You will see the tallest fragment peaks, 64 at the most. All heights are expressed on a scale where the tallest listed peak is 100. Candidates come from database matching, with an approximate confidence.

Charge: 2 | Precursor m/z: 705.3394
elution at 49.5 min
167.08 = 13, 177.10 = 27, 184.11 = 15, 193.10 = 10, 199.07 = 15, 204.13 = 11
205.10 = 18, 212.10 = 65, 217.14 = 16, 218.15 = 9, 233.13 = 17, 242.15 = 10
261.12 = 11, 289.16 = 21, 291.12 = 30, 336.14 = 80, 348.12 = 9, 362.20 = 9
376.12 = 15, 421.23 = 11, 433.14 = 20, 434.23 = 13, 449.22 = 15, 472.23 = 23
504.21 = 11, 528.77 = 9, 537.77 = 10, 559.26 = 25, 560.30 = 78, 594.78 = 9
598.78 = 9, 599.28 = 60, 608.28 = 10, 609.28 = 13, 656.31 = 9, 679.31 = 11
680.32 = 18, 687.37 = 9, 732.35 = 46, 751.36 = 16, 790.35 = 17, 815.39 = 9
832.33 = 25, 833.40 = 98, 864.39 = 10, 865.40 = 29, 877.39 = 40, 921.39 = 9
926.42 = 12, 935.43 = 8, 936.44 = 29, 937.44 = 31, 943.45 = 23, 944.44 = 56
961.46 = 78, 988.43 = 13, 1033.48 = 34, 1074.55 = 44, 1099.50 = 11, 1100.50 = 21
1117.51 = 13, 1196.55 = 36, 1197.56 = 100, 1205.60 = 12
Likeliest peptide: GFMIQTGDPTGTGK (prob. 0.99)
Mods: none | Mass error: -1.0 ppm | Intensity explained: 44% | Precursor neutral mass: 1408.664 Da | Residues whose order the peaks leave open: G1-F2, G7-D8, P9-T10, G11-T12, G13-K14
Fragment ions:
| m/z | ion |
|---|---|
| 204.13 | y(2) |
| 362.20 | y(4) |
| 560.30 | y(6) |
| 732.35 | y(8) |
| 833.40 | y(9) |
| 961.46 | y(10) |
| 1074.55 | y(11) |
| 537.77 | y(11)^2 |
| 1205.60 | y(12) |
| 205.10 | b(2) |
| 336.14 | b(3) |
| 449.22 | b(4) |
| 815.39 | y(9)-18 |
| 943.45 | y(10)-18 |
| 944.44 | y(10)-17 |
| 472.23 | y(10)-18^2 |
| 528.77 | y(11)-18^2 |
| 594.78 | y(12)-17^2 |
| 559.26 | b(5)-18 |
| 177.10 | a(2) |
| 421.23 | a(4) |
| 242.15 | internal IQ |

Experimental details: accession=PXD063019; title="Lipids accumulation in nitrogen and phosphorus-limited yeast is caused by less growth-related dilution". Organisms in this study: Yarrowia lipolytica and Rhodotorula toruloides. Recorded for this sample: strain: IFO0880; material: cells; method: label-free data-dependent acquisition, Orbitrap Fusion Lumos. The proteins were cleaved with trypsin. Tandem mass spectra were obtained by HCD.